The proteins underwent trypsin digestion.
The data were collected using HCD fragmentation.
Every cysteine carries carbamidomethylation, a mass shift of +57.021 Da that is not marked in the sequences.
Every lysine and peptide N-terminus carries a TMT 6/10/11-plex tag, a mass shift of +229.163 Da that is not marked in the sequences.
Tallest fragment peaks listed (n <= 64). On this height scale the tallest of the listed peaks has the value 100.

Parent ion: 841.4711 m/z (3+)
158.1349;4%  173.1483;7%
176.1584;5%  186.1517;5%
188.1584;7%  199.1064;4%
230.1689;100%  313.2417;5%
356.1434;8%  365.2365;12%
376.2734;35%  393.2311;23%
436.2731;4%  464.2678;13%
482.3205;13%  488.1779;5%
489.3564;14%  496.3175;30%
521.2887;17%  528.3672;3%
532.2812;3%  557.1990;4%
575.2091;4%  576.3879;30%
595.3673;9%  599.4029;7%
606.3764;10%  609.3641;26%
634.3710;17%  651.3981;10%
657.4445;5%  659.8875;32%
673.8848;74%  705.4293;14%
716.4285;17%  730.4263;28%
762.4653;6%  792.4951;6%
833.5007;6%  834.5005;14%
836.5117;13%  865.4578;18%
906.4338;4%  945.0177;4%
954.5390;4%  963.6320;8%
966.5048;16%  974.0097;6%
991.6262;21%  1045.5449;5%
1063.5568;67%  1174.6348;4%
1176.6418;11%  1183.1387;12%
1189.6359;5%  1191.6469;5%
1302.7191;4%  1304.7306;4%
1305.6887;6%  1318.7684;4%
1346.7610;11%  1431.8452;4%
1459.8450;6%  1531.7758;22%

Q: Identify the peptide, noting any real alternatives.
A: YAGLKPEELPTCESLK - 0.99

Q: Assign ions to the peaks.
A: int. PT = 199.1064 | whole tag = 230.1689 | int. PEE = 356.1434 | a1 = 365.2365 | y1 = 376.2734 | b1 = 393.2311 | a2 = 436.2731 | b2 = 464.2678 | int. PTCE = 488.1779 | y2 = 489.3564 | b5++ = 496.3175 | b3 = 521.2887 | int. GLK = 528.3672 | y7++ = 532.2812 | int. PTCES = 575.2091 | y3 = 576.3879 | int. AGLK = 599.4029 | a4 = 606.3764 | b7++ = 609.3641 | b4 = 634.3710 | b8++ = 673.8848 | y4 = 705.4293 | b9++ = 730.4263 | y5 = 865.4578 | y12++ = 945.0177 | a5 = 963.6320 | y6 = 966.5048 | b13++ = 974.0097 | b5 = 991.6262 | y7-H2O = 1045.5449 | y7 = 1063.5568 | y8 = 1176.6418 | y9 = 1305.6887 | a8 = 1318.7684 | b8 = 1346.7610 | a9 = 1431.8452 | b9 = 1459.8450 | y11 = 1531.7758

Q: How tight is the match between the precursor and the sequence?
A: The m/z calculates to 841.4763, so the error is -6.2 ppm.